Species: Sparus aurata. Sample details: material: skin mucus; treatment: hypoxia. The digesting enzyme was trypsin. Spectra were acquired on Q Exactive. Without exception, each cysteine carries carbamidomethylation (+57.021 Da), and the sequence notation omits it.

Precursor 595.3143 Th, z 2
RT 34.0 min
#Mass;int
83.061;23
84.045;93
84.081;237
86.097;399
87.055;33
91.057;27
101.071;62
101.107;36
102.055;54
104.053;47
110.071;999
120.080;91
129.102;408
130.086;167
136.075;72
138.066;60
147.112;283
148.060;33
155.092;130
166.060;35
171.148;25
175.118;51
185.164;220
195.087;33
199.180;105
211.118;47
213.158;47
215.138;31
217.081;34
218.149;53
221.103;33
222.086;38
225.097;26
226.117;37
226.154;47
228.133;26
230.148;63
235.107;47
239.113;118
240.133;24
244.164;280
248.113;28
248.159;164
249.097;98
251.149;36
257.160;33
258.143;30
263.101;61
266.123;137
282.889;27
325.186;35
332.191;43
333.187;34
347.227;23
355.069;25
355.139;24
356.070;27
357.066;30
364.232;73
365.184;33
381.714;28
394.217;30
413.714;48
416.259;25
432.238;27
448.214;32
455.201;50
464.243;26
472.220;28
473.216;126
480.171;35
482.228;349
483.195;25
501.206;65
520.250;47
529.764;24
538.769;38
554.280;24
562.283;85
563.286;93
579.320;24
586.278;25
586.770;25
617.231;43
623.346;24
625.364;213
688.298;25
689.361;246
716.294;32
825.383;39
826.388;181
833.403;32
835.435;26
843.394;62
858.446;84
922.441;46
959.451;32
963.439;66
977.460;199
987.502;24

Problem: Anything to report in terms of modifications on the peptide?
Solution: No, none.

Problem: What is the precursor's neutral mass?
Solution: 1188.614 Da; that is (m/z − 1.00728) times 2.

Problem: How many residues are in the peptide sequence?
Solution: Peptide length = 10 residues.

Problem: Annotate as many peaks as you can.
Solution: y1 = 147.112 | y2 = 248.159 | y3 = 347.227 | y7 = 826.388 | y8 = 963.439 | y8²⁺ = 482.228 | y9²⁺ = 538.769 | b3 = 364.232 | b7 = 843.394 | y1-H2O = 129.102 | y1-NH3 = 130.086 | y2-H2O = 230.148 | y9-H2O²⁺ = 529.764 | b7-H2O = 825.383 | a2 = 199.180 | int(SDNY) = 480.171 | K-NH3 immonium = 84.081 | L/I immonium = 86.097 | N immonium = 87.055 | K immonium = 101.107 | H immonium = 110.071 | Y immonium = 136.075

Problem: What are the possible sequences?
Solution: LLHSDNYVTK - 99%

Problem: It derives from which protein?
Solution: Calcium binding protein 39, like 1 (cab39l1, A0A671X367), residues 217 to 226.

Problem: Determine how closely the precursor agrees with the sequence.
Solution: A theoretical m/z of 595.3142 puts the error at +0.1 ppm.

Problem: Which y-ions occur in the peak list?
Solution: y1, y2, y3, y7, y8 and y9.